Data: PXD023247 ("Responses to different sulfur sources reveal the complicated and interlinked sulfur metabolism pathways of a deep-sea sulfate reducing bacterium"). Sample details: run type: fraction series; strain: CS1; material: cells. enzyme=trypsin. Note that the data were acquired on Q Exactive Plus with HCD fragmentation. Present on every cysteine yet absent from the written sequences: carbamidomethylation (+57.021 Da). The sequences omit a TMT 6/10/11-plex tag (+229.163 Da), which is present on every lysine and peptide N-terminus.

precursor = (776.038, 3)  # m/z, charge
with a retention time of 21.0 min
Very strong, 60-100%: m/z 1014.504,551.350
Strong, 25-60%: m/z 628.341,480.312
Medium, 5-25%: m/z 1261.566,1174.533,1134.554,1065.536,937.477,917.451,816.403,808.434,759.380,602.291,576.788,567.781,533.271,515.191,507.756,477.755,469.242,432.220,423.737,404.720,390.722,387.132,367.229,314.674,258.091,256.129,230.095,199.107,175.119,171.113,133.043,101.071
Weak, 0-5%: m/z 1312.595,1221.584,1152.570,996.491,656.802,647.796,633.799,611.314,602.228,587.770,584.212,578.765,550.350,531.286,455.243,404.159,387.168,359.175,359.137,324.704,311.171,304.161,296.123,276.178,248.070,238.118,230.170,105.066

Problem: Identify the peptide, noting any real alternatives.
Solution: HIAPCEQSCPTGMPVQER, 0.99

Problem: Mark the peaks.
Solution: 551.35 is b3; 1014.50 is y9; 628.34 is y5; 480.31 is b2; 816.40 is y7; 533.27 is b7++; 515.19 is int. PCEQ; 367.23 is b1; 937.48 is b6; 133.04 is C(cam) immonium; 507.76 is y9++; 567.78 is b8-H2O++; 258.09 is int. PC; 917.45 is y8; 469.24 is b6++; 576.79 is b8++; 387.13 is int. PCE; 1261.57 is y11; 1174.53 is y10; 175.12 is y1; 404.72 is b5++; 808.43 is b5; 314.67 is y5++; 256.13 is int. PTG; 432.22 is y3; 1065.54 is b7; 171.11 is int. PT-CO; 759.38 is y6; 230.10 is int. PC-CO; 1134.55 is b8-H2O; 101.07 is Q immonium; 199.11 is int. PT; 996.49 is y9-H2O; 647.80 is b9-H2O++; 611.31 is y5-NH3; 602.23 is int. PCEQS; 304.16 is y2; 1152.57 is b8; 587.77 is y10++; 1312.60 is b9; 359.14 is int. CPT; 238.12 is int. PTG-H2O; 230.17 is intact tag; 578.77 is y10-H2O++; 248.07 is int. SC; 387.17 is int. PTGM; 324.70 is b4++; 276.18 is b3++; 656.80 is b9++; 531.29 is y4

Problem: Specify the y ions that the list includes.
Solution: y1, y2, y3, y4, y5, y6, y7, y8, y9, y10 and y11.